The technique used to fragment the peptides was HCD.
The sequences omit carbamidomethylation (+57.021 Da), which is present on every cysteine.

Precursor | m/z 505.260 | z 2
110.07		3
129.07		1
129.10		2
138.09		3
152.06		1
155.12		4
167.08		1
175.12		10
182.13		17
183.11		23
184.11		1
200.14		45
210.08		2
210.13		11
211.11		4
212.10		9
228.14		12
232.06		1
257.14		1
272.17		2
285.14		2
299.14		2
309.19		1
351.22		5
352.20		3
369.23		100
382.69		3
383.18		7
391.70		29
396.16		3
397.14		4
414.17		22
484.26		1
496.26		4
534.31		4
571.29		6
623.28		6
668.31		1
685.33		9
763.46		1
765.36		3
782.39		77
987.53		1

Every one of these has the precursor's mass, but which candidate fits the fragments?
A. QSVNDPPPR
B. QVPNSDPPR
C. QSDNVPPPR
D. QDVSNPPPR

B, which is QVPNSDPPR.

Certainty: very strong
Labelled peaks: 175.12 y(1) | 184.11 internal PN-CO | 200.14 a(2) | 210.13 b(2)-H2O | 211.11 b(2)-NH3 | 212.10 internal PN | 228.14 b(2) | 272.17 y(2) | 299.14 internal PNS | 351.22 y(3)-H2O | 352.20 y(3)-NH3 | 369.23 y(3) | 382.69 y(7)-H2O++ | 383.18 y(7)-NH3++ | 391.70 y(7)++ | 414.17 internal PNSD | 484.26 y(4) | 496.26 p-H2O++ | 571.29 y(5) | 623.28 b(6)-H2O | 685.33 y(6) | 765.36 y(7)-NH3 | 782.39 y(7)